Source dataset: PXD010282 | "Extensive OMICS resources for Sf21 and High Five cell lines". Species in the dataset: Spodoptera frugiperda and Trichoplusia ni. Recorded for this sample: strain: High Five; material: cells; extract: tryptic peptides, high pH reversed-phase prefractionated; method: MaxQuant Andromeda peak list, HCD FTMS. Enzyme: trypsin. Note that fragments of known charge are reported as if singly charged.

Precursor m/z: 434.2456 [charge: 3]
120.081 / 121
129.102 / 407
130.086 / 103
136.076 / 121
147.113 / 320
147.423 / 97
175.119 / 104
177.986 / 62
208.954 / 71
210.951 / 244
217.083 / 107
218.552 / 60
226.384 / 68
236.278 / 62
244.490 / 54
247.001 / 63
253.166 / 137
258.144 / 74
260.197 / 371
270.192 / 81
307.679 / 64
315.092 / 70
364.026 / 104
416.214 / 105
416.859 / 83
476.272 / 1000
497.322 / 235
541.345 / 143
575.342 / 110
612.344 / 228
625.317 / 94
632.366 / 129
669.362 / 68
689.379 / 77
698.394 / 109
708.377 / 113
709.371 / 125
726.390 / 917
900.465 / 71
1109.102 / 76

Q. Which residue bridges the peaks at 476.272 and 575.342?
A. Peak-to-peak difference 99.070; matches valine (V), residue mass 99.068.

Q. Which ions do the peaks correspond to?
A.
  129.102 y1-H2O
  130.086 y1-NH3
  147.113 y1
  217.083 int(SE)
  253.166 b2-NH3
  260.197 y2
  270.192 b2
  307.679 y6-H2O(2+)
  476.272 y4
  497.322 b4
  575.342 y5
  612.344 b5
  632.366 y6
  669.362 b6
  689.379 y7
  698.394 a7
  708.377 b7-H2O
  709.371 b7-NH3
  726.390 b7

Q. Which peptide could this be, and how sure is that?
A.
  LRLNDGGVSELK (prob. 99%)